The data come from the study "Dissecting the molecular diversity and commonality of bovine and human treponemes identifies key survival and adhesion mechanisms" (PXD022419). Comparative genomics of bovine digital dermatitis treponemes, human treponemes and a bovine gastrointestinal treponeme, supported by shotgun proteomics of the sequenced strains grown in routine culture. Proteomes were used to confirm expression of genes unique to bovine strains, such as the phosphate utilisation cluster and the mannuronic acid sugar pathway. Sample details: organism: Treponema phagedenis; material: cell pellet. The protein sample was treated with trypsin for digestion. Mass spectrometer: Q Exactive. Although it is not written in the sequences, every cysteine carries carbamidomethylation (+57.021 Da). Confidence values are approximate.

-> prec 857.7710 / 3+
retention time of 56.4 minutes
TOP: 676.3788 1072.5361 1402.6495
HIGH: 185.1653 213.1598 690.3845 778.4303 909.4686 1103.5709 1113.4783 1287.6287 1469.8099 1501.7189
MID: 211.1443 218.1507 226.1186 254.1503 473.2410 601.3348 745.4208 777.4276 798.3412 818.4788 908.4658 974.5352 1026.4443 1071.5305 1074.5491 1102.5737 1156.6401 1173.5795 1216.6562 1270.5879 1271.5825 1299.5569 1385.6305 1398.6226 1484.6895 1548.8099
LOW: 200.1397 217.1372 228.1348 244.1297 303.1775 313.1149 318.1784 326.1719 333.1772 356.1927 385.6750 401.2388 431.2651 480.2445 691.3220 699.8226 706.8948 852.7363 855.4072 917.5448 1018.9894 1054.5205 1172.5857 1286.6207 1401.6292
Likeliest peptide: GDDKSASHIDSWVQQVKPIFDKA
Estimated confidence: 0.99
Not ruled out: none in contention
Elemental formula: C114H175N31O37 | Calculated mass: 2570.2765 Da | From protein: Flavodoxin (FUT82_06030, A0A0B7GVF8) | Stretches of unproven order: G1-H8, I9-D10, P18-I19, K22-A23
Annotation: [(218.1507, "y2"), (333.1772, "y3"), (480.2445, "y4"), (690.3845, "y6"), (818.4788, "y7"), (917.5448, "y8"), (798.3412, "b8"), (1026.4443, "b10"), (1113.4783, "b11"), (1299.5569, "b12"), (1398.6226, "b13"), (699.8226, "b13++"), (200.1397, "y2-H2O"), (1156.6401, "y10-NH3")]